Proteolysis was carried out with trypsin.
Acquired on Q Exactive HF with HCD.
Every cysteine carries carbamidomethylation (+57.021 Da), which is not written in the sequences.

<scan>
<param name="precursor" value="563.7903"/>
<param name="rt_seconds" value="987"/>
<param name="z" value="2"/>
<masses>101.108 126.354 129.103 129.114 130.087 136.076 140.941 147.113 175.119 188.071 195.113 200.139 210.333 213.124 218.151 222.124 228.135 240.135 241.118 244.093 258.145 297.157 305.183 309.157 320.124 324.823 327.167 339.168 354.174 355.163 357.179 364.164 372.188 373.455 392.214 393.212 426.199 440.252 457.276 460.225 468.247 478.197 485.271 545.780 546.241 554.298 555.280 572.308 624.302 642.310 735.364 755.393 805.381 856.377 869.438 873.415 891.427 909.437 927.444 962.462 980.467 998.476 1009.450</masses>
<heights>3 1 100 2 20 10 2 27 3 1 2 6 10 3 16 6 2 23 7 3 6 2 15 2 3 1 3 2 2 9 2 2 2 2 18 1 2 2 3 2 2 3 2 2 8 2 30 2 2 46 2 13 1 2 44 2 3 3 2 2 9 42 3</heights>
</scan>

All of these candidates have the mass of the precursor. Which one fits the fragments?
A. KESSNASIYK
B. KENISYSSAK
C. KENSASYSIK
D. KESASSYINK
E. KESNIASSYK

Final answer: B, KENISYSSAK. In terms of matched b and y ions, the counts are 6 for A, 16 for B, 7 for C, 5 for D and 7 for E.

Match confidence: very high
Fragment assignments: 147.11 (y1) | 218.15 (y2) | 305.18 (y3) | 392.21 (y4) | 555.28 (y5) | 642.31 (y6) | 755.39 (y7) | 869.44 (y8) | 998.48 (y9) | 258.15 (b2) | 372.19 (b3) | 485.27 (b4) | 572.31 (b5) | 735.36 (b6) | 909.44 (b8) | 980.47 (b9) | 129.10 (y1-H2O) | 130.09 (y1-NH3) | 200.14 (y2-H2O) | 624.30 (y6-H2O) | 240.14 (b2-H2O) | 241.12 (b2-NH3) | 354.17 (b3-H2O) | 355.16 (b3-NH3) | 468.25 (b4-NH3) | 554.30 (b5-H2O) | 805.38 (b7-NH3) | 891.43 (b8-H2O) | 962.46 (b9-H2O) | 101.11 (a1) | 457.28 (a4) | 228.14 (internal NI) | 244.09 (internal EN) | 339.17 (internal ENI-H2O) | 357.18 (internal ENI) | 136.08 (imm(Y))